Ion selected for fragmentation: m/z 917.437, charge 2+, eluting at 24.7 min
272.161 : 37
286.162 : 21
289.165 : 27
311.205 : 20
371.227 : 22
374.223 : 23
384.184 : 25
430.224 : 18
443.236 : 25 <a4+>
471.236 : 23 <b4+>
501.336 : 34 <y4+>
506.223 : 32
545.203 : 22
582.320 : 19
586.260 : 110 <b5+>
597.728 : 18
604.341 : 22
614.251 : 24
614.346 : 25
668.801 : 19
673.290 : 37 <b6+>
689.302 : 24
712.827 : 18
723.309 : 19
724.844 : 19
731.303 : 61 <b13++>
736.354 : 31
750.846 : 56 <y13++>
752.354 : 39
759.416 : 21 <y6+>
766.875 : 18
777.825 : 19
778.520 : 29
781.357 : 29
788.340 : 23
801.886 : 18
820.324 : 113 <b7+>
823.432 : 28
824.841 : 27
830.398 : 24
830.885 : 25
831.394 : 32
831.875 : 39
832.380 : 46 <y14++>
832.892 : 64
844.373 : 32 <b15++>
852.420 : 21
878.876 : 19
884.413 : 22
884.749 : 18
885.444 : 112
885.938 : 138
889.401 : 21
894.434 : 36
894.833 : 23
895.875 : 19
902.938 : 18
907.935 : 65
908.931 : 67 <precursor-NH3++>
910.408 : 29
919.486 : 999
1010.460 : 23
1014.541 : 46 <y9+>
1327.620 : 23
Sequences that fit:
#1 GLYHDSM[Oxidation]PGTEEQLLK | 99%
Mods: oxidation on M7; Calculated monoisotopic mass: 1832.8615 Da; Share of listed intensity explained: 21%; Bond coverage: 10 of 15; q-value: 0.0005; Protein match: Tyrosine--tRNA ligase (tyrS, A0ABY0M2Z2); Observed mass: 1832.859 Da

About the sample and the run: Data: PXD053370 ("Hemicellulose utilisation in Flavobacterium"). Sample organism: Flavobacterium sp. F52. The sample: material: whole cells; medium: minimal A medium with glucose. The proteins underwent trypsin digestion. Instrument: Orbitrap Fusion.